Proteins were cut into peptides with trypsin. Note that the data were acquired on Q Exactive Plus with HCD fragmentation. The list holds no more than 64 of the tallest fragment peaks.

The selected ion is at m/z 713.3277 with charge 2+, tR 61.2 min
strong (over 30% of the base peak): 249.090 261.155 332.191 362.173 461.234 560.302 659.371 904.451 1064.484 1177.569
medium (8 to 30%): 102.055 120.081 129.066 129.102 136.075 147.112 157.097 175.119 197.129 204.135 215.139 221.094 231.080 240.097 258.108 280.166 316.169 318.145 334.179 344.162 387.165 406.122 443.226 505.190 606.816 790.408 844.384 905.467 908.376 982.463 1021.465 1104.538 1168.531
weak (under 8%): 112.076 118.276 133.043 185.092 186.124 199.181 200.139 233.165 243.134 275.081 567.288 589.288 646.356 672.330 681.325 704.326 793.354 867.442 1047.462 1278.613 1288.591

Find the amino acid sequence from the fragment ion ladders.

The precursor at m/z 713.3277 with charge 2+ has a neutral mass of 1424.641 Da.

Take water plus a proton (19.018) as the start and read the y series from the C-terminus:
y1 147.112: +128.094 = K
y2 204.135: +57.023 = G
y3 261.155: +57.020 = G
y4 332.191: +71.036 = A
y5 461.234: +129.043 = E
y6 560.302: +99.068 = V
y7 659.371: +99.069 = V
y8 790.408: +131.037 = M
y9 904.451: +114.043 = N
y10 1064.484: +160.033 = C(+57.02)
y11 1177.569: +113.085 = L/I
y12 1278.613: +101.044 = T
The whole peptide (MH+) lies 147.04 above the last y ion, matching M(+15.99)

b series, read from the N-terminus, starting from a proton (1.007):
b2 249.090: +248.083 = maybe M(+15.99) + T; order not shown
b3 362.173: +113.083 = L/I

With a calculated mass of 1424.646 Da, M[Oxidation]TIC[Carbamidomethyl]NMVVEAGGK is the matched peptide. These steps cannot tell L from I.

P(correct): 99%
Identified fragments:
* 1064.484 = y10
* 249.090 = b2
* 560.302 = y6
* 904.451 = y9
* 461.234 = y5
* 261.155 = y3
* 1177.569 = y11
* 332.191 = y4
* 362.173 = b3
* 659.371 = y7
* 221.094 = a2
* 790.408 = y8
* 240.097 = internal EAG-H2O
* 129.066 = internal AG
* 129.102 = y1-H2O
* 231.080 = b2-H2O
* 344.162 = b3-H2O
* 505.190 = internal C[Carbamidomethyl]NMV
* 147.112 = y1
* 258.108 = internal EAG
* 215.139 = internal TI
* 197.129 = internal TI-H2O
* 204.135 = y2
* 102.055 = E immonium
* 443.226 = y5-H2O
* 406.122 = internal C[Carbamidomethyl]NM
* 334.179 = a3
* 186.124 = y2-H2O
* 185.092 = b2-CH4SO
* 704.326 = parent-H2O^2
* 133.043 = C(cam) immonium
* 1278.613 = y12
* 589.288 = y11^2
* 681.325 = parent-CH4SO^2
* 275.081 = internal C[Carbamidomethyl]N
* 1047.462 = y10-NH3